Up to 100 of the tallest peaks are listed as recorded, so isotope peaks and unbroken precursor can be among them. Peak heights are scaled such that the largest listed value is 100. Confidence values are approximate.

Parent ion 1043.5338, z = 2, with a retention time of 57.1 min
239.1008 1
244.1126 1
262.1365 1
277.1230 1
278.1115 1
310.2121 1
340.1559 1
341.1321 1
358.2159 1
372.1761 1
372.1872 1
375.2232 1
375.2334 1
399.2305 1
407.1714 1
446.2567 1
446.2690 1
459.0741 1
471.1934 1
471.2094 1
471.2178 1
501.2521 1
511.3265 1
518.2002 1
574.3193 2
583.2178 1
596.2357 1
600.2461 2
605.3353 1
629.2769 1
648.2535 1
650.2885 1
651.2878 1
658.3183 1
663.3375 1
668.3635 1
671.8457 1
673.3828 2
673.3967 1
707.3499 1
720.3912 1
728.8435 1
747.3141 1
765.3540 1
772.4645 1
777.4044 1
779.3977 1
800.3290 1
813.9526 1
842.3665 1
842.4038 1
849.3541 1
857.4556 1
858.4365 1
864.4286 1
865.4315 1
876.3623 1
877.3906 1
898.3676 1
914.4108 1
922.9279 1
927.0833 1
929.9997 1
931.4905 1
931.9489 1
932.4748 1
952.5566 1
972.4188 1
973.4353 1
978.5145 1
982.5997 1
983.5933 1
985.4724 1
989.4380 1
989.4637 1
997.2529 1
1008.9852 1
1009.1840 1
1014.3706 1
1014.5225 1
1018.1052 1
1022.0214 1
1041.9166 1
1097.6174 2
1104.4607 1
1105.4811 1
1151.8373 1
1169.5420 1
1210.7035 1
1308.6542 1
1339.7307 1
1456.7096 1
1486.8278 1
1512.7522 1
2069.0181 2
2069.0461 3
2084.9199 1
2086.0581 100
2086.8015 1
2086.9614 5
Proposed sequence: MPNQEFEIDPIVVQALDK (90%)
Precursor mass error: +3.7 ppm | Matched intensity: 76% | Backbone bonds with an ion: 11 of 17 | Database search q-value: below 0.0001 | Taxon: Chryseobacterium nematophagum
Peak assignments:
mz,ion
262.14,y2+
375.22,y3+
446.26,y4+
574.32,y5+
583.22,b5-NH3+
600.25,b5+
673.38,y6+
747.31,b6+
772.46,y7+
876.36,b7+
972.42,b8-NH3+
982.60,y9+
989.44,b8+
1097.62,y10+
1104.46,b9+
1210.70,y11+
1339.73,y12+
1486.83,y13+
1512.75,b13+
2086.06,p+

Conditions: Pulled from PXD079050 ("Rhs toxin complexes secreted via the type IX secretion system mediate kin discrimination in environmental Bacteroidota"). Taxonomy: Chryseobacterium nematophagum. The proteins underwent trypsin digestion. Run on timsTOF HT.